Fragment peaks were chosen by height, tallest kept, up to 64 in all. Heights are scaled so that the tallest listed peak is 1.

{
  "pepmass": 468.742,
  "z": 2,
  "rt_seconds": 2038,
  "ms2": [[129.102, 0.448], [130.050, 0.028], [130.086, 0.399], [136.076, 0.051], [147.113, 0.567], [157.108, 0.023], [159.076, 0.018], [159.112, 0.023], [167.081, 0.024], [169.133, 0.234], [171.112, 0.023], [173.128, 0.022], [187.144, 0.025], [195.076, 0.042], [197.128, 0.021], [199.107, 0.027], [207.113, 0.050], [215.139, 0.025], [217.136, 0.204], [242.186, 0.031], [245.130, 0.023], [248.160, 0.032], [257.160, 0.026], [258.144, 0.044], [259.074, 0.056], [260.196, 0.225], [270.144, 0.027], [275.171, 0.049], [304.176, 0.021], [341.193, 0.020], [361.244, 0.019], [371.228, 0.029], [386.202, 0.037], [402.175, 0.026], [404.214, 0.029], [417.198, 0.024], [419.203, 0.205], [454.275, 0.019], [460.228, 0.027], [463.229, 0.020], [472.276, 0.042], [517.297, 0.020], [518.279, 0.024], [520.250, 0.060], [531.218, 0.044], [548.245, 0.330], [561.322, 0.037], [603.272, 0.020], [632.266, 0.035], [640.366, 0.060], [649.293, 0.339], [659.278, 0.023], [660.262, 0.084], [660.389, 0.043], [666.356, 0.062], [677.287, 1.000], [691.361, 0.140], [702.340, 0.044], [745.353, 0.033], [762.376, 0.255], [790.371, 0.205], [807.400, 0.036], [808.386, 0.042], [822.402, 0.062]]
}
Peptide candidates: {"RFDEELK": "99%"}
Monoisotopic mass: 935.4712 Da | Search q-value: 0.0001 | Protein: MATH domain-containing protein (AXG93_4510s1050, A0A176WFE5) | Protein positions: 1496-1502 | Organism: Marchantia polymorpha | Order not shown by the fragments: R1-F2
Identified fragments:
- y1, 147.11
- y2, 260.20
- y4, 518.28
- b2, 304.18
- b3, 419.20
- b4, 548.25
- b5, 677.29
- b6, 790.37
- y1-H2O, 129.10
- y1-NH3, 130.09
- y2-H2O, 242.19
- y3-H2O, 371.23
- b3-NH3, 402.18
- b4-NH3, 531.22
- b5-H2O, 659.28
- b5-NH3, 660.26
- a4, 520.25
- a5, 649.29
- a6, 762.38
- p-NH3²⁺, 460.23

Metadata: The origin of the sample is Marchantia polymorpha. Peptides were generated by digestion with trypsin. Measured on Orbitrap Exploris 480 (HCD).